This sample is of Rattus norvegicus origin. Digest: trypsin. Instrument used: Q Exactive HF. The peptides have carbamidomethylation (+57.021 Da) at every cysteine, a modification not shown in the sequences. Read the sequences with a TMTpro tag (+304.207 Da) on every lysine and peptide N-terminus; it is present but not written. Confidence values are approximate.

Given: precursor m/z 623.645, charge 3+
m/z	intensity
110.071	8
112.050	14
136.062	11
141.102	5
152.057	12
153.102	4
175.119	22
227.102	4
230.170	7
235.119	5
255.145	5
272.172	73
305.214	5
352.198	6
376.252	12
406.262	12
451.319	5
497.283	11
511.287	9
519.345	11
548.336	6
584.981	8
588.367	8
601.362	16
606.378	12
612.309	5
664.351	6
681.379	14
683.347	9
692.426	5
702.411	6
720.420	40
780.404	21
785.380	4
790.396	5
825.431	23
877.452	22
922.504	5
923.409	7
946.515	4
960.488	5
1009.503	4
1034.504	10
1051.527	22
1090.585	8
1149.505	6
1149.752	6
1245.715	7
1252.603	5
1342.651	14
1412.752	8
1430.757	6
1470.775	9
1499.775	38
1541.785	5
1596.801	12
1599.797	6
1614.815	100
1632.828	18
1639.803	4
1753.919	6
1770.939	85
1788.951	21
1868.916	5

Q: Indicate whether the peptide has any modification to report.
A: Yes, modified as follows: phosphorylation on S12.

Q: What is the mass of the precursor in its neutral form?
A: First m/z − 1.00728, then × 3: 1867.913 Da.

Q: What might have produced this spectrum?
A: TISNPEGSPSRS[Phospho]PR - 90% or TISNPEGSPS[Phospho]RSPR - 5%
Same sequence; the site is what is uncertain.

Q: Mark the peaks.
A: y1 (175.119), y2-NH3 (255.145), y2 (272.172), intact tag (305.214), b1 (406.262), b2 (519.345), b3-H2O (588.367), b3 (606.378), y6-H3PO4 (681.379), y13-H3PO4²⁺ (683.347), a4 (692.426), b4-H2O (702.411), b4 (720.420), y8-H3PO4 (825.431), y8 (923.409), b6 (946.515), y10-H3PO4 (1051.527), y10 (1149.505), y12-H3PO4 (1252.603), b11-H2O (1412.752), b11 (1430.757), b12-H3PO4 (1499.775), parent (1868.916)

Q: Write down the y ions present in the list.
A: y1, y2, y8 and y10.

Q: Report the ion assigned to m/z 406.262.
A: The signal at m/z 406.262 is annotated b1: the first residue (T), charge 1+.

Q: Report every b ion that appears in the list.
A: b1, b2, b3, b4, b6 and b11.